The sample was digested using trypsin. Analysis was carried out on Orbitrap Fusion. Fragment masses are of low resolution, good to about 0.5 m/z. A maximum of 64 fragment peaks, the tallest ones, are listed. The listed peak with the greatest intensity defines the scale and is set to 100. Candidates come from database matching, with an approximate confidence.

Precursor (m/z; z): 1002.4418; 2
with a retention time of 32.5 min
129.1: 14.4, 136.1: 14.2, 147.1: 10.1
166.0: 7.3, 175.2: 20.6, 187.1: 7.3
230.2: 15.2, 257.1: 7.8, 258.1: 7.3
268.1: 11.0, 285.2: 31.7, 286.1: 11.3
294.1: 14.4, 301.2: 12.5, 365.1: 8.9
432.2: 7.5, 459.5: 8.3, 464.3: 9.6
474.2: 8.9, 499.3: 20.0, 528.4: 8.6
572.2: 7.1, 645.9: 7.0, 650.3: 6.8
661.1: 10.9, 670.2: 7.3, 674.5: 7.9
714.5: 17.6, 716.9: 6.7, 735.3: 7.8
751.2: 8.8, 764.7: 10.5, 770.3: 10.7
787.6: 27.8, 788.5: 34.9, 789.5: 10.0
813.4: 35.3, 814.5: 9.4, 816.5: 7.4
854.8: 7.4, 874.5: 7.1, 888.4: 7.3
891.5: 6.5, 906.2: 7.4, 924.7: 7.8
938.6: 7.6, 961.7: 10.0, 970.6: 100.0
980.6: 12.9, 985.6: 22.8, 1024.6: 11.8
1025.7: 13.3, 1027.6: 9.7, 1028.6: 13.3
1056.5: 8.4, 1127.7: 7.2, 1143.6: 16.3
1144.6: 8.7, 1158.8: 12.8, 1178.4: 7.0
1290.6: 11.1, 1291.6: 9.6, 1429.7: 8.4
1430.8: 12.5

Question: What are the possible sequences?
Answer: VRQDAGADGDASFGEYAM(+15.99)K
Conf.: 0.99
Could also be: none found

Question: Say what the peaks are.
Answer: y1 at 147.1, y2 at 294.1, y3 at 365.1, y4 at 528.4, y6 at 714.5, b4 at 499.3, b8 at 813.4, b10 at 985.6, b11 at 1056.5, b12 at 1143.6, b12++ at 572.2, b13 at 1290.6, b13++ at 645.9, b14++ at 674.5, y1-H2O at 129.1, imm(Y) at 136.1, b8 13C at 814.5, b12 13C at 1144.6, b13 13C at 1291.6

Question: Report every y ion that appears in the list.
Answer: y1, y2, y3, y4 and y6.